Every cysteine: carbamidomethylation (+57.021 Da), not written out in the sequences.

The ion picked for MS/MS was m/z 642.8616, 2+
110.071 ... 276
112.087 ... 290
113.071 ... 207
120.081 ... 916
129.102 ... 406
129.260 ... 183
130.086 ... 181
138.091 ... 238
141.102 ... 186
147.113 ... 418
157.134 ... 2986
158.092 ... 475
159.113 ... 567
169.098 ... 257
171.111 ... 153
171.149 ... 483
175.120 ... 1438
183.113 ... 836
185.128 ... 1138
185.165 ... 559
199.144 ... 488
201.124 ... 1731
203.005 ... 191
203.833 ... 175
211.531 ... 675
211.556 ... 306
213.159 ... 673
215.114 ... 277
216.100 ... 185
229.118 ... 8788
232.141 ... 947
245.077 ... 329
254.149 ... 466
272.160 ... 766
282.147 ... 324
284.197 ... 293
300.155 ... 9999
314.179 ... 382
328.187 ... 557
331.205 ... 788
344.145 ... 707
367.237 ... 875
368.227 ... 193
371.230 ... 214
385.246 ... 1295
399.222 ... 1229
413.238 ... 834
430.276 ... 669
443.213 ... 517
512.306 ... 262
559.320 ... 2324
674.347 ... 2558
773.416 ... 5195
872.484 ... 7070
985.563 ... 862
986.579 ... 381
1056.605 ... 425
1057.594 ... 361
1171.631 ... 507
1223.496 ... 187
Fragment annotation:
| m/z | ion |
|---|---|
| 175.120 | y1 +R |
| 232.141 | y2 +G |
| 331.205 | y3 +V |
| 430.276 | y4 +V |
| 559.320 | y5 +E |
| 674.347 | y6 +D |
| 773.416 | y7 +V |
| 872.484 | y8 +V |
| 985.563 | y9 +I |
| 1056.605 | y10 +A |
| 1171.631 | y11 +D |
| 229.118 | b2 +LD |
| 300.155 | b3 +A |
| 413.238 | b4 +I |
| 512.306 | b5 +V |
| 158.092 | y1-NH3 |
| 215.114 | y2-NH3 |
| 314.179 | y3-NH3 |
| 282.147 | b3-H2O |
| 201.124 | a2 |
| 272.160 | a3 |
| 385.246 | a4 |
| 157.134 | int. AI-CO |
| 171.149 | int. VV-CO |
| 185.128 | int. AI |
| 185.165 | int. IV-CO |
| 199.144 | int. VV |
| 213.159 | int. IV |
| 245.077 | int. DE |
| 284.197 | int. AIV |
| 328.187 | int. EVV |
| 344.145 | int. VDE |
| 399.222 | int. DAIV |
| 443.213 | int. VVDE |
| 112.087 | immonium R-NH3 |
Call: LDAIVVDEVVGR - 0.99
Modified residues: none | Explained intensity: 87% | Bond coverage: 11 of 11 | From protein: ABC-type transporter, periplasmic component: PAAT family (H16_A3310, Q0K6J2) | Residues: 186-197 | Organism: Cupriavidus necator | Residues the ladder does not order: none

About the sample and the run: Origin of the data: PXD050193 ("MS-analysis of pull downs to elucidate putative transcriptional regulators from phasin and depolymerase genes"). Biological source: Cupriavidus necator H16. Promoter pull-down assays with crude protein extracts of a Ralstonia eutropha (Cupriavidus necator) H16-derived PHA copolymer-producing strain were used to find putative transcriptional regulators of the phasin gene phaP1 and the depolymerase genes phaZ3 and phaZ5. Extracts came from the growth phase (24 h, basal PHA) and the PHA-accumulation phase (72 h) on canola oil. Sample details: strain: Re2058/pCB113 (derived from H16); material: promoter pull-down eluate from crude protein extract; medium: mineral salts medium with canola oil and urea; treatment: promoter DNA pull-down. The enzyme used for digestion was trypsin. Mass spectrometer: Q Exactive HF. Peaks come from MaxQuant's processed lists, in which most multiply charged fragments are given as 1+.